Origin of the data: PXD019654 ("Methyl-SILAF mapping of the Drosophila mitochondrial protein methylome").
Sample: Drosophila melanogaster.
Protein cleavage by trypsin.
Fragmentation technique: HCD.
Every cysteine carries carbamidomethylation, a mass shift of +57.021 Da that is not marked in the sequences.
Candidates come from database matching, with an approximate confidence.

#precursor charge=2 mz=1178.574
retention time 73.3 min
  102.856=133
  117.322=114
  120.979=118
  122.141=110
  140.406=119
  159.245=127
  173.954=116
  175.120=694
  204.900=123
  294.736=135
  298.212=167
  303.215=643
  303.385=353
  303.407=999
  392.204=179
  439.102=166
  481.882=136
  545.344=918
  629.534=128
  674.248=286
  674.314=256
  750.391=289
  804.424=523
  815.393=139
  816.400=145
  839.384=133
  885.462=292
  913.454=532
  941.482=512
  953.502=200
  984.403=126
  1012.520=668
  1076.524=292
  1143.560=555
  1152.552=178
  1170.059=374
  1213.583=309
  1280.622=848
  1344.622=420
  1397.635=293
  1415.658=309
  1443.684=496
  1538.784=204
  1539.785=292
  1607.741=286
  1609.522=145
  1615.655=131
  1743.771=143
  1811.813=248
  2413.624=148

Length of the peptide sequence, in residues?
A total of 20 residues.

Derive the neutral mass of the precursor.
It is 2355.133 Da, since (m/z − 1.00728) × 2 gives that value.

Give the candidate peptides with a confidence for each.
ALLNNSHYYHMAHSGDLEKR
Certainty: 99%

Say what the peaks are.
175.12 = y1, 298.21 = b3, 303.22 = y2, 545.34 = y4, 750.39 = b7, 804.42 = y7, 885.46 = a8, 913.45 = b8, 941.48 = y8, 1012.52 = y9, 1076.52 = b9, 1143.56 = y10, 1170.06 = precursor-17^2+, 1213.58 = b10, 1280.62 = y11, 1344.62 = b11, 1397.64 = b12-18, 1415.66 = b12, 1443.68 = y12, 1811.81 = b16